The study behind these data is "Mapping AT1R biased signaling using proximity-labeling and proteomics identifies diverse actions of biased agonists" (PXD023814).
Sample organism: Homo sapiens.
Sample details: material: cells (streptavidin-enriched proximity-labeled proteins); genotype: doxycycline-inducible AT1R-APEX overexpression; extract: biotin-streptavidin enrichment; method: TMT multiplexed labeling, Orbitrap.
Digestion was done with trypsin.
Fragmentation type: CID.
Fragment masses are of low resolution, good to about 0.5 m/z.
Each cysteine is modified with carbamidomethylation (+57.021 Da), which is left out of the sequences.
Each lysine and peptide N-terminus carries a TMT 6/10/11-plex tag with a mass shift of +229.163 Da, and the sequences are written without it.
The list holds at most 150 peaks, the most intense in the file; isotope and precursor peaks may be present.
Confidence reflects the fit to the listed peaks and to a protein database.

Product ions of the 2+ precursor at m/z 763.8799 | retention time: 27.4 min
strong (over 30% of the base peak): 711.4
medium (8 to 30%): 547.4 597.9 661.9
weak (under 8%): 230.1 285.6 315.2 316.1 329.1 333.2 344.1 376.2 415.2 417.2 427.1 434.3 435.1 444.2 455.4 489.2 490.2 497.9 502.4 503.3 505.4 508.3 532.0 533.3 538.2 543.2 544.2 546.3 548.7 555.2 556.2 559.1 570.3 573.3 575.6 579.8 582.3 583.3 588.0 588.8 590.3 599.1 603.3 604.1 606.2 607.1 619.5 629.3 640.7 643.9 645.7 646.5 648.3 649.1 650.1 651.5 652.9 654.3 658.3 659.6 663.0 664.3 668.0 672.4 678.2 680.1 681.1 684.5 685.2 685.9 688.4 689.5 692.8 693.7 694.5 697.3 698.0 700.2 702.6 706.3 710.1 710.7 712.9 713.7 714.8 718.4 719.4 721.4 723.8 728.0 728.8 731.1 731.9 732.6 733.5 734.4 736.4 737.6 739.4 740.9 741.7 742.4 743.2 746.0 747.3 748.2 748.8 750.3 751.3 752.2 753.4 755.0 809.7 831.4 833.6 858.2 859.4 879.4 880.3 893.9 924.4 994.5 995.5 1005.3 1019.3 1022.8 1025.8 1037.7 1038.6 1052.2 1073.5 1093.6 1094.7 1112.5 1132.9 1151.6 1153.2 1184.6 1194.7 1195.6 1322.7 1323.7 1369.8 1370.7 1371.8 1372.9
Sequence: NASTFEDVTQVS
Confidence: probable
Modified residues: only the fixed ones
Molecular formula: C62[13C]4H104N15[15N]O25
Calculated monoisotopic mass: 1525.7463 Da
Intensity explained: 6%
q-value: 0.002
Source protein: Src substrate cortactin (CTTN, Q14247)
Protein's organism: Homo sapiens
Measured neutral mass: 1525.745 Da
Cleavage: one end was not made by the enzyme
Peak identities: b8+ at 1093.6, p-H2O++ at 755.0, b8+ isotope at 1094.7